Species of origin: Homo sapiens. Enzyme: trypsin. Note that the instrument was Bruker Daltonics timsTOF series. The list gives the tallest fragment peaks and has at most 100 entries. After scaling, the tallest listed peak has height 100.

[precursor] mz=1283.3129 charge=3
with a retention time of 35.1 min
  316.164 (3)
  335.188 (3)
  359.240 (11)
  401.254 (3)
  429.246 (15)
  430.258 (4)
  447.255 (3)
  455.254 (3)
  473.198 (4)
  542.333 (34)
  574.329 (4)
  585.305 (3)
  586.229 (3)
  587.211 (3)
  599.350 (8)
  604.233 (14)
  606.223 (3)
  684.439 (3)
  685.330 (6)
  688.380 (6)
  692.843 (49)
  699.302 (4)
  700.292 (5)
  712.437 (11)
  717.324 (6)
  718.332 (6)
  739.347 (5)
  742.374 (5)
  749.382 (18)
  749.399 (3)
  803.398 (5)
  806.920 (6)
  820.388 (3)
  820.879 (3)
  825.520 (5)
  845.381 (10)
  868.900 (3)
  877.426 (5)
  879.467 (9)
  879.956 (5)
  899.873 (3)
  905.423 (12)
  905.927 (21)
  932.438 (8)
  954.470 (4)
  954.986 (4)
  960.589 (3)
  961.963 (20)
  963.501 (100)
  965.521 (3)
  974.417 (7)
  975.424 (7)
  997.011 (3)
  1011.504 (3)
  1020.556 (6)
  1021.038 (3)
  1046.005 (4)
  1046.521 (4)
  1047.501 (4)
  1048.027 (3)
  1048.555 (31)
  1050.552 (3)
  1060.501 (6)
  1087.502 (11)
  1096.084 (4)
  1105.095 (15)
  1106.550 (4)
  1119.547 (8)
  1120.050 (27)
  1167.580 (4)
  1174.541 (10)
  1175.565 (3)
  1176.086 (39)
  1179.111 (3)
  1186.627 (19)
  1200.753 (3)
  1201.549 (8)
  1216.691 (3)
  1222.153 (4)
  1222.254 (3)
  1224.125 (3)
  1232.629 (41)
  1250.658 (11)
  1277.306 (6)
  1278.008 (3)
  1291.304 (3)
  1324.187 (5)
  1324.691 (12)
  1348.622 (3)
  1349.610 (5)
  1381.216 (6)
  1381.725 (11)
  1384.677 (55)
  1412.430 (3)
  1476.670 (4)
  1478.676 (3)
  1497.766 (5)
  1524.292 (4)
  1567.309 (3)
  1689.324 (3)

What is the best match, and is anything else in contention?
NSEAAMLQELNFGAYLGLPAFLLPLNQEDNTNLAR (almost certain)

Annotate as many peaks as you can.
  316.164 PAF internal
  359.240 y3
  429.246 LPAF internal
  473.198 b5
  542.333 PAFLL internal
  574.329 y5
  586.229 b6-18
  587.211 b6-17
  604.233 b6
  688.380 y6
  692.843 y12^2
  699.302 b7-18
  700.292 b7-17
  717.324 b7
  749.382 y13^2
  803.398 y7
  845.381 b8
  879.467 y15^2
  932.438 y8
  954.986 y17-17^2
  963.501 y17^2
  974.417 b9
  975.424 b9 M+1
  1048.555 y19^2
  1060.501 y9
  1087.502 b10
  1096.084 y20-18^2
  1105.095 y20^2
  1174.541 y10
  1186.627 y21^2
  1201.549 b11
  1222.153 y22^2
  1250.658 y23^2
  1277.306 precursor-18^3
  1324.187 y24^2
  1324.691 y24^2 M+1
  1348.622 b12
  1381.216 y25^2
  1381.725 y25^2 M+1
  1384.677 y12
  1476.670 b14
  1497.766 y13

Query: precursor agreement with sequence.
The error is -2.1 ppm relative to the theoretical m/z of 1283.3156.

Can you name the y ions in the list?
y3, y5, y6, y7, y8, y9, y10, y12, y13, y15, y17, y19, y20, y21, y22, y23, y24 and y25.

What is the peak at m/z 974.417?
The signal at m/z 974.417 corresponds to b9, namely the first 9 residues (NSEAAMLQE), charge 1+.

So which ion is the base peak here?
Ion y17^2 is the peak at m/z 963.501: the last 17 residues (PAFLLPLNQEDNTNLAR), charge 2+.